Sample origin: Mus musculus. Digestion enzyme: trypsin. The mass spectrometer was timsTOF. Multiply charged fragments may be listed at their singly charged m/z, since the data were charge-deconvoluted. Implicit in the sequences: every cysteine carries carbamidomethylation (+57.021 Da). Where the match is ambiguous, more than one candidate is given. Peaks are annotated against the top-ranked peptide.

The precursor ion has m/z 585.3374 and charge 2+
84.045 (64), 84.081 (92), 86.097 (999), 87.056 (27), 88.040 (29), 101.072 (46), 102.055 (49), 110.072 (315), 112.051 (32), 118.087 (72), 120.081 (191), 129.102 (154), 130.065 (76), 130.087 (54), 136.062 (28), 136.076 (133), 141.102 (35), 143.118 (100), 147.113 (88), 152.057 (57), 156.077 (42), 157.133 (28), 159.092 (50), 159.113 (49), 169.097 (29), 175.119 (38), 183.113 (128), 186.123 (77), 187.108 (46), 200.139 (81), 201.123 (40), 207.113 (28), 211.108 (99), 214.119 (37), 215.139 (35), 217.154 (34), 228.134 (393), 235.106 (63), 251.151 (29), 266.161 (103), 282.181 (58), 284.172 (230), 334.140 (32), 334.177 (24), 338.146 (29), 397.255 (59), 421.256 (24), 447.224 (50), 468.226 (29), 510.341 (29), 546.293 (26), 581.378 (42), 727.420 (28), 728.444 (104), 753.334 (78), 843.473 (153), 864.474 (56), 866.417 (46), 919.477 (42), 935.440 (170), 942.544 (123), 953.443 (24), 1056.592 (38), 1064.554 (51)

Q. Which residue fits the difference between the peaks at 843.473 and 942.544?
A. Spacing 99.071 -> valine (V), residue mass 99.068.

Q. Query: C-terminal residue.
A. Lysine, i.e. K.

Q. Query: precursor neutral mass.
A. 1168.660 Da, found by subtracting 1.00728 from the m/z and multiplying the difference by 2.

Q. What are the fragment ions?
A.
147.11 y1
284.17 y2
397.26 y3
510.34 y4
581.38 y5
728.44 y6
843.47 y7
942.54 y8
1056.59 y9
228.13 b2
129.10 y1-H2O
130.09 y1-NH3
266.16 y2-H2O
211.11 b2-NH3
200.14 a2
186.12 internal NV-CO
214.12 internal NV
251.15 internal IH
334.14 internal DFA
447.22 internal DFAL
84.08 imm K-NH3
86.10 imm L/I
87.06 imm N
88.04 imm D
110.07 imm H
120.08 imm F

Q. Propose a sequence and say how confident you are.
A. LNVDFALIHK - 0.99

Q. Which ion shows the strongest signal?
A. You are looking at imm L/I at m/z 86.097, which corresponds to the immonium ion of leucine or isoleucine.